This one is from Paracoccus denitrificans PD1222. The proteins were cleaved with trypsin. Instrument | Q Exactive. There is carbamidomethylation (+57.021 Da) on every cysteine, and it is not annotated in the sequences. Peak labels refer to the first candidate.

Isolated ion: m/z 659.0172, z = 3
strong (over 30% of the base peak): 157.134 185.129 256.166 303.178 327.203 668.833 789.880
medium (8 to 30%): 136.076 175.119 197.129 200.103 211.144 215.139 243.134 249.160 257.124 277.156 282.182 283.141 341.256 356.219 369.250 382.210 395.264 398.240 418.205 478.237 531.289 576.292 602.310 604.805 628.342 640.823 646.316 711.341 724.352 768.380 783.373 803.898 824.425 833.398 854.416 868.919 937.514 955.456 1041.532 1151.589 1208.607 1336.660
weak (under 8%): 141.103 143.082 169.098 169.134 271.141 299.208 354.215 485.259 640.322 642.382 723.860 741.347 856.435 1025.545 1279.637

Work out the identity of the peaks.
143.082 internal AA
157.134 a2
169.134 internal PV-CO
175.119 y1
185.129 b2
197.129 internal PV
200.103 internal AQ
256.166 b3
257.124 internal AQG
271.141 internal AAQ
283.141 internal GAGP
303.178 y3
327.203 internal ALAA
341.256 a4
369.250 b4
418.205 y4
478.237 y9++
531.289 y5
576.292 y11++
604.805 y12++
640.322 y13++
640.823 y13++ isotope
646.316 y6
668.833 y14++
723.860 y15-H2O++
724.352 y15-NH3++
768.380 y16++
783.373 y7
803.898 y17++
854.416 y8
955.456 y9
1151.589 y11
1208.607 y12
1279.637 y13
1336.660 y14

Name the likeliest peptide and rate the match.
ALALAAQGAGPVTAHDIDAGR (99%)